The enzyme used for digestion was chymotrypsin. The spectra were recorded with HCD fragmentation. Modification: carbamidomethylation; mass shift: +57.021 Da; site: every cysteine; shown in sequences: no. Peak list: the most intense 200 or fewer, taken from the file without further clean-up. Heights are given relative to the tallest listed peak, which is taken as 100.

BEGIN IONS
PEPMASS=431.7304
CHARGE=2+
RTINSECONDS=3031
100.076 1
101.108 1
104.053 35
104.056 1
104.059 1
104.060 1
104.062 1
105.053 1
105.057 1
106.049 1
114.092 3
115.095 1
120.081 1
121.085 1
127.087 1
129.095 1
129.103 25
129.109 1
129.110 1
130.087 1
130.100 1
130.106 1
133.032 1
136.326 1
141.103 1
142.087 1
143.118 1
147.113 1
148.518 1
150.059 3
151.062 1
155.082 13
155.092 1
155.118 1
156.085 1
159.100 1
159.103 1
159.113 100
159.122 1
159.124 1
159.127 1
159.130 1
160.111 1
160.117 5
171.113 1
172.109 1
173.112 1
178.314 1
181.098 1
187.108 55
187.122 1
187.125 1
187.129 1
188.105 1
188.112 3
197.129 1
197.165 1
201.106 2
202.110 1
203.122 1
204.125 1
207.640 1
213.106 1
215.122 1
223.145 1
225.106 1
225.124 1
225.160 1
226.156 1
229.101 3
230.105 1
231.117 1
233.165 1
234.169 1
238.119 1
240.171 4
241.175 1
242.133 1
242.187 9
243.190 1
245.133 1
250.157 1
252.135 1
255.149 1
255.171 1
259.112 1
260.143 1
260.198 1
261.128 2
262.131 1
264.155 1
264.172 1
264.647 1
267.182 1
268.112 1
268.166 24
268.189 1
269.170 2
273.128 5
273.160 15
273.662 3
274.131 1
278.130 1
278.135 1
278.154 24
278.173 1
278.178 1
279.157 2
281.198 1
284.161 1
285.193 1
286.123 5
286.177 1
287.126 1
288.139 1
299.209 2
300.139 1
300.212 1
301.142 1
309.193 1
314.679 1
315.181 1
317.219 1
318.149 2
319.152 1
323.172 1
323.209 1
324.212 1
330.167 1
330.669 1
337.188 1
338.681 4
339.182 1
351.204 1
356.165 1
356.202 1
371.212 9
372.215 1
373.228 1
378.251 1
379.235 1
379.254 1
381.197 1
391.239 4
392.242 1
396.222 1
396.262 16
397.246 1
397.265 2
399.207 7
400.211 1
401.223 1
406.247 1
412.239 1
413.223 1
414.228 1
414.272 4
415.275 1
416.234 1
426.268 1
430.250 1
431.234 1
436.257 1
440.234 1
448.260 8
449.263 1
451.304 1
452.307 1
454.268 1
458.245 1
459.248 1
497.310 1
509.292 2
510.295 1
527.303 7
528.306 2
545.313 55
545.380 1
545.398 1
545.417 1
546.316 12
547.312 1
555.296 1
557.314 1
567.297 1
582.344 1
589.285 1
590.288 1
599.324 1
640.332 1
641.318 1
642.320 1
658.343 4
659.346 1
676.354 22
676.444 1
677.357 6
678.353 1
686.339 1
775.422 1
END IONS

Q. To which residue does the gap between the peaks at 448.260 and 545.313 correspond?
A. For a gap of 97.053, the match is proline (P), with residue mass 97.053.

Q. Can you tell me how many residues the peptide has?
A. It contains 8 residues.

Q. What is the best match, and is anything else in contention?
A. SVMPGLKM, firm

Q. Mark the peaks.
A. Imm-K 101.11 | Imm-M 104.05 | int(PG-CO) 127.09 | int(GL-CO) 143.12 | y1 150.06 | y1 M+1 151.06 | int(PG) 155.08 | int(PG) M+1 156.09 | a2 159.11 | int(GL) 171.11 | b2 187.11 | int(MP-CO) 201.11 | int(MP-CO) M+1 202.11 | int(VM-CO) 203.12 | int(VM-CO) M+1 204.13 | int(MP) 229.10 | int(MP) M+1 230.11 | int(VM) 231.12 | int(LK) 242.19 | int(LK) M+1 243.19 | y2-H2O 260.14 | y2-NH3 261.13 | y2-NH3 M+1 262.13 | y5-NH3++ 264.65 | int(PGL) 268.17 | int(PGL) M+1 269.17 | y5++ 273.16 | y5++ M+1 273.66 | y2 278.15 | y2 M+1 279.16 | int(MPG) 286.12 | int(MPG) M+1 287.13 | int(GLK) 299.21 | b3-H2O 300.14 | int(GLK) M+1 300.21 | b3-H2O M+1 301.14 | b3 318.15 | b3 M+1 319.15 | y6-NH3++ 330.17 | y6-NH3++ M+1 330.67 | y6++ 338.68 | y6++ M+1 339.18 | y3-H2O 373.23 | y3 391.24 | y3 M+1 392.24 | int(PGLK) 396.26 | int(PGLK) M+1 397.27 | int(MPGL) 399.21 | int(MPGL) M+1 400.21 | y4-H2O 430.25 | y4 448.26 | y4 M+1 449.26 | y5 545.31 | b6-H2O 567.30 | y6 676.35 | y6 M+1 677.36 | y7 775.42

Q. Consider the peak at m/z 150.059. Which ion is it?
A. The ion at m/z 150.059 is y1, corresponding to the last residue (M), charge 1+.